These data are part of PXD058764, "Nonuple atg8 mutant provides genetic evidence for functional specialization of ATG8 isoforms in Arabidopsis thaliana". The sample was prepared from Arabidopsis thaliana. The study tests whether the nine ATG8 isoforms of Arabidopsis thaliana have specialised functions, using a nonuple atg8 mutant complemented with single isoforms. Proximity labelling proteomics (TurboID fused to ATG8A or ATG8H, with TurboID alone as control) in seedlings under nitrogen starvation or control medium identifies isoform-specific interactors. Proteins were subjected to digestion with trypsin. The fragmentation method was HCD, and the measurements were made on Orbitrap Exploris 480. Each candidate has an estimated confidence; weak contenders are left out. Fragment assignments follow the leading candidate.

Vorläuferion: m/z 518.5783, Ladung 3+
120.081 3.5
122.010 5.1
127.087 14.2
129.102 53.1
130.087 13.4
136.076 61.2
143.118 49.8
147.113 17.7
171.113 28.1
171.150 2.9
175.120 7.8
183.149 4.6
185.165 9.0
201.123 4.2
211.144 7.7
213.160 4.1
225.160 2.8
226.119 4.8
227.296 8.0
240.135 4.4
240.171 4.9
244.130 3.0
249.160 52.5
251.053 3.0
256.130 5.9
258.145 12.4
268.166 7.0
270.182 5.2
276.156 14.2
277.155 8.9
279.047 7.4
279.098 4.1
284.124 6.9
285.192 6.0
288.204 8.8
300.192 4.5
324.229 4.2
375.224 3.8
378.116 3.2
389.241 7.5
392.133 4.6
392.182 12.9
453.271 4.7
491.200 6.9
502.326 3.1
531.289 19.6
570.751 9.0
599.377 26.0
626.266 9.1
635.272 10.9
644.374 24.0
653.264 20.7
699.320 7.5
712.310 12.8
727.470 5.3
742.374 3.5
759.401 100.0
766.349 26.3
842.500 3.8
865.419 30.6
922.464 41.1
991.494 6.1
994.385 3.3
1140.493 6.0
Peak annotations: 147.113: y1 | 276.156: y2 | 389.241: y3 | 502.326: y4 | 599.377: y5 | 300.192: y5^2 | 727.470: y6 | 842.500: y7 | 991.494: y8 | 1140.493: y9 | 570.751: y9^2 | 635.272: y10^2 | 699.320: y11^2 | 285.192: b2 | 130.087: y1-NH3 | 258.145: y2-H2O | 626.266: y10-H2O^2 | 268.166: b2-NH3 | 129.102: a1 | 324.229: PLL internal | 453.271: PLLE internal
Candidates:
- [+43.0058]-LKEC[+45.9877]C[+45.9877]DKPLLEK, 65%
- LK[+43.0058]EC[+45.9877]C[+45.9877]DKPLLEK, 25%